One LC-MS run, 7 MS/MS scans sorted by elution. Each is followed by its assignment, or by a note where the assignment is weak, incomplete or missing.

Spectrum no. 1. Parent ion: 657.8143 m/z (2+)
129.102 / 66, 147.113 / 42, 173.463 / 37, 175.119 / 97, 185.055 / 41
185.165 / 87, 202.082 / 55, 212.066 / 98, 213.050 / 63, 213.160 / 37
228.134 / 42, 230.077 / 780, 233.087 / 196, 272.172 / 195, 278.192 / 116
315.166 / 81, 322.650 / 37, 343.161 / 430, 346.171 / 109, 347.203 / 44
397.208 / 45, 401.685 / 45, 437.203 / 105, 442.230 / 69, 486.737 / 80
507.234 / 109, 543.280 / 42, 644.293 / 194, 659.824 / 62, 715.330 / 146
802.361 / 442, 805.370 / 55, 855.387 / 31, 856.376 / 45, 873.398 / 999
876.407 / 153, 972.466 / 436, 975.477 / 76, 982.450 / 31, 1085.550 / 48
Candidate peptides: no peptide assigned

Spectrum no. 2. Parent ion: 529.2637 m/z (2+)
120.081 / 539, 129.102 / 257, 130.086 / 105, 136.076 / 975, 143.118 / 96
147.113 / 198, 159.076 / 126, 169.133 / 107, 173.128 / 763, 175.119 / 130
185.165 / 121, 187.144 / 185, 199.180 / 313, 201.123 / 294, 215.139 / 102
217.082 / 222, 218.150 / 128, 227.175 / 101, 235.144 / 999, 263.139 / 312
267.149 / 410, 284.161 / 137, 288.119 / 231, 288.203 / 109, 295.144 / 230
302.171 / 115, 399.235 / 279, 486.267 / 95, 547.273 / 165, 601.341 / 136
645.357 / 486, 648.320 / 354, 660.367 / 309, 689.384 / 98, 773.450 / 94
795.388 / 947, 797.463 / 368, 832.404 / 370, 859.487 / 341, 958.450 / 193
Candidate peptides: not identified

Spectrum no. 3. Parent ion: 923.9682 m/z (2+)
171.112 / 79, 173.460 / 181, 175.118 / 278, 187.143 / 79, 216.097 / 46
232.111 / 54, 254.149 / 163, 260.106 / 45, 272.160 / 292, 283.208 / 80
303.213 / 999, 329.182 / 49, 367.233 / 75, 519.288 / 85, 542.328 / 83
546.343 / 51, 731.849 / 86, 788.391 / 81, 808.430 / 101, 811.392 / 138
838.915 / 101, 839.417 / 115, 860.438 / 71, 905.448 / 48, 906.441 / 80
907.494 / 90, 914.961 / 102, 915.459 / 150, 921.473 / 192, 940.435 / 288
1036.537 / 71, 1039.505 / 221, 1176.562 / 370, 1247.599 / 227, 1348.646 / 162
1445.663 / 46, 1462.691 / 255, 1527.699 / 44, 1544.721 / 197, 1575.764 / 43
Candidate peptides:
- GITINTAHVEYETKN(+0.98)R [90%]
Bond coverage: 11 of 15
Peak identities: y9 at 1176.562, b3 at 272.160, y7 at 940.435, y1 at 175.118, y12 at 1462.691, y10 at 1247.599, y8 at 1039.505, b3-H2O at 254.149, y11 at 1348.646, precursor-NH3++ at 915.459, y6 at 811.392, y14++ isotope at 839.417, precursor-H2O++ at 914.961, y14++ at 838.915, b8 at 808.430, b9 at 907.494, y12++ at 731.849, y4 at 519.288, y13++ at 788.391, b2 at 171.112, b4-H2O at 367.233, b10 at 1036.537, int. TIN at 329.182, y12-NH3 at 1445.663, int. NT at 216.097, y13 at 1575.764

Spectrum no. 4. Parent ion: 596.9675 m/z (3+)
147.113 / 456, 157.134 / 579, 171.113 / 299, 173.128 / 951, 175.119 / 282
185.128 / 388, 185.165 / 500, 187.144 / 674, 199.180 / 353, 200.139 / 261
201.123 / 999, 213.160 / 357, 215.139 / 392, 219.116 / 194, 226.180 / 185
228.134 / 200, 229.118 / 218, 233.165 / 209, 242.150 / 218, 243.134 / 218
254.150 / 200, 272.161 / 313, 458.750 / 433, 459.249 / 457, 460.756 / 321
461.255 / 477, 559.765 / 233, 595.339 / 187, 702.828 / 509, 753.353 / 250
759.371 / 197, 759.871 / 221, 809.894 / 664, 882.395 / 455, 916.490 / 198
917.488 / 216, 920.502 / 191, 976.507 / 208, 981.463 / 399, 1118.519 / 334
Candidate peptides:
- GITINTAHVEYETANR [85%]
Bond coverage: 8 of 15
Peak identities: y14++ at 809.894, y12++ at 702.828, y7 at 882.395, y8 at 981.463, y9 at 1118.519, b3 at 272.161, b2 at 171.113, y1 at 175.119, y6 at 753.353, y9++ at 559.765, y13++ isotope at 759.871, b3-H2O at 254.150, y13++ at 759.371

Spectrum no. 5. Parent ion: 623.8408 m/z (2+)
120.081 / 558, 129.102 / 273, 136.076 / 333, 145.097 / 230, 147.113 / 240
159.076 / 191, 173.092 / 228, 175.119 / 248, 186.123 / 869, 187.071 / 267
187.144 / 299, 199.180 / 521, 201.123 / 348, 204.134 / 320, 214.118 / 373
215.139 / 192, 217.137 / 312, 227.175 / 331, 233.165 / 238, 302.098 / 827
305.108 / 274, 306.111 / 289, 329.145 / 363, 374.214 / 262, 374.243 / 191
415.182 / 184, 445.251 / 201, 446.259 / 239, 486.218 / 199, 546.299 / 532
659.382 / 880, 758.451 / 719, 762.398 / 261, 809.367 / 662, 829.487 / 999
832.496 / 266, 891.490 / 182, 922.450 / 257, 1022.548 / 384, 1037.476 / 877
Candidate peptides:
- DADIAVITAGAAR isolated at M+3 [99%]
Bond coverage: 9 of 12
Peak identities: y9 at 829.487, y7 at 659.382, b3 at 302.098, y8 at 758.451, y6 at 546.299, b2 at 187.071, y4 at 374.214, y1 at 175.119, y5 at 445.251, b5 at 486.218, a2 at 159.076, b4 at 415.182

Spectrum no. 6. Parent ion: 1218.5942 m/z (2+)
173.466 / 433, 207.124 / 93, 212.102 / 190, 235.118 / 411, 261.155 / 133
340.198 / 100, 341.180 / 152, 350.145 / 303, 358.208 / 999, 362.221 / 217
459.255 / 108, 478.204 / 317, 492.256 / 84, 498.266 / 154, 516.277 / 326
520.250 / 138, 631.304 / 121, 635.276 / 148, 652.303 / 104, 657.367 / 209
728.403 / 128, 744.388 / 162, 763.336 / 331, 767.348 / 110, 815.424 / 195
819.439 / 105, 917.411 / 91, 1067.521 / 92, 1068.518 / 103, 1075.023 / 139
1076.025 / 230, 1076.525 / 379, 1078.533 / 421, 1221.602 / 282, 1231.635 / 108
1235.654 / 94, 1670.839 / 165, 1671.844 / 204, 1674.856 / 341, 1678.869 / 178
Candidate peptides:
- GLDPHDQPNIDATMIALDGTPNK isolated at M+3 [99%]
Bond coverage: 11 of 22
Peak identities: y3 at 358.208, b7 at 763.336, y5 at 516.277, int. PHDQ at 478.204, int. DPH at 350.145, y16 isotope at 1671.844, y8 at 815.424, y16 at 1670.839, y7 at 744.388, y5-H2O at 498.266, y3-NH3 at 341.180, b6 at 635.276, b5 at 520.250, y2 at 261.155, y6 at 631.304, y4 at 459.255, y12 at 1231.635, y3-H2O at 340.198, a5 at 492.256

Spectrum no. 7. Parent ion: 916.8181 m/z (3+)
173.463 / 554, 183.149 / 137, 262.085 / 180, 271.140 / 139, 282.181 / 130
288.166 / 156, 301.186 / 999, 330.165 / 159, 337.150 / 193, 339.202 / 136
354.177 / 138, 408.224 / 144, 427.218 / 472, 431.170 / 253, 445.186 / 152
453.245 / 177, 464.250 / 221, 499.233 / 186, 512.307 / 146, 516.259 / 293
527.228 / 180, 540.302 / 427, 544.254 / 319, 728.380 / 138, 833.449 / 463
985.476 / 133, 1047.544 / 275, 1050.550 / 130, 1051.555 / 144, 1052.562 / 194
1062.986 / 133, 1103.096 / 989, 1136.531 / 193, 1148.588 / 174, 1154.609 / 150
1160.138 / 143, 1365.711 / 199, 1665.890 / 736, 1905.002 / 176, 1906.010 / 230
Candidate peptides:
- VGNC(+57.02)LPLSEIPVGTQVHNIE(+14.02)LYPGK [25%]
Peak identities: y3 at 301.186, y20++ at 1103.096, y15 at 1665.890, int. PLSE at 427.218, y15++ at 833.449, int. PLSEI at 540.302, b5 at 544.254, a5 at 516.259, b4 at 431.170, y4 at 464.250, b5-NH3 at 527.228, int. LSE at 330.165, int. GNC(+57.02)L at 445.186, b3 at 271.140

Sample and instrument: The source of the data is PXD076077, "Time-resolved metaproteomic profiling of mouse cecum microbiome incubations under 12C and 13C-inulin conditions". Digestion was done with trypsin. Note that the data were acquired on Orbitrap Fusion with HCD fragmentation.